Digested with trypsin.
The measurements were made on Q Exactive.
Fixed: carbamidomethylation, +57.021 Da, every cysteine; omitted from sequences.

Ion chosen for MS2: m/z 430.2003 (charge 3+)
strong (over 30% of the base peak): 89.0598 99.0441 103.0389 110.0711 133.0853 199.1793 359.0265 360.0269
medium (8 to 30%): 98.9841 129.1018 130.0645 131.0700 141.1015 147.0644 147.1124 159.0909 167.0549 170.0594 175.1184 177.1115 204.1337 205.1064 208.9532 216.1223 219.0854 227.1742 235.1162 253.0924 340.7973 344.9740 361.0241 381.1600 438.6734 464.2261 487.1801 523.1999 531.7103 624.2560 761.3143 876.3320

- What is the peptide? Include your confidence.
  LLWDHCGMTR (99%)

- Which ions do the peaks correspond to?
  110.0711,immonium H
159.0909,immonium W
175.1184,y1
199.1793,a2
227.1742,b2
381.1600,y6²⁺
438.6734,y7²⁺
464.2261,y4
523.1999,y8-NH3²⁺
531.7103,y8²⁺
624.2560,y5
761.3143,y6
876.3320,y7

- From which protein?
  succinate dehydrogenase (sdhA, A0A0K2GJI6), residues 508 to 517.

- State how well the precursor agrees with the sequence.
  Calculated m/z: 430.2024; error: -4.8 ppm.

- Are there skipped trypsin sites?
  It has none.